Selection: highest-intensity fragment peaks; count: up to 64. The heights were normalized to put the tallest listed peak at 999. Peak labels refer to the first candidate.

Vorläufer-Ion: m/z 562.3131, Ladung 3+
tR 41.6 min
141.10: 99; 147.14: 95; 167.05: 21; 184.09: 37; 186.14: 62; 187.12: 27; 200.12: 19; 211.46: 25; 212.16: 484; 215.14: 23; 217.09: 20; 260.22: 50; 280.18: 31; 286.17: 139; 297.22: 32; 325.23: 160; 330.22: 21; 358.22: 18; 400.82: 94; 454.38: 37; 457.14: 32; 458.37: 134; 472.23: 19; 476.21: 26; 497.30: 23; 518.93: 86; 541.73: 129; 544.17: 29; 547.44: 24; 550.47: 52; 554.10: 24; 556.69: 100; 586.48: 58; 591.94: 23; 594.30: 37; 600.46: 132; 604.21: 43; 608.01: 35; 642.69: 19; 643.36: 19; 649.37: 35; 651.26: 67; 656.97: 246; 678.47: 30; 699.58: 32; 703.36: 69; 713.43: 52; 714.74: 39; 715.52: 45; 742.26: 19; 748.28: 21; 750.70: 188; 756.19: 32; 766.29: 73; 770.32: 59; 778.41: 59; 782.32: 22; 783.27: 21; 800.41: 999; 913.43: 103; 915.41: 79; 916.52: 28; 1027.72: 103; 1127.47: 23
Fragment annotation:
147.14,y(1) +K
260.22,y(2) +L
649.37,y(5) +YLL
325.23,y(5)^2
778.41,y(6) +E
915.41,y(7) +H
458.37,y(7)^2
550.47,y(9)^2 +AI
608.01,y(10)^2 +D
714.74,y(12)^2 +DV
750.70,y(13)^2 +A
186.14,b(1) +(+57.02)-K
770.32,b(7)
518.93,b(9)^2 +HE
600.46,b(10)^2 +Y
400.82,b(10)^3
656.97,b(11)^2 +L
713.43,b(12)^2 +L
541.73,y(9)-NH3^2 or y(9)-H2O^2
556.69,precursor-H2O^3
916.52,y(7) isotope
Candidates:
* (+57.02)-KADVDAIHEYLLLK | 55%
* K(+57.02)ADVDAIHEYLLLK | 30%
Protein: Probable ATP-dependent RNA helicase DDX41 (DDX41, Q9UJV9)
Protein positions: 442-455
Protein's organism: Homo sapiens
Measured neutral mass: 1683.917 Da

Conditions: The study covers Homo sapiens and Human coronavirus OC43. The study maps the subcellular location of human proteins by immuno-capture of organelles and subcellular structures from HEK293 cells carrying CRISPR-introduced endogenous tags, followed by mass spectrometry. It also profiles how protein localization changes after infection with coronavirus OC43. A centrifugation-based nuclear/organelle/cytosol fractionation complements the immunoprecipitations. The sample: strain: HEK293; material: cells. Protease for the digest: trypsin. For these measurements the instrument was Orbitrap Fusion Lumos and fragmentation was done by HCD. Fragment masses are of low resolution, good to about 0.5 m/z.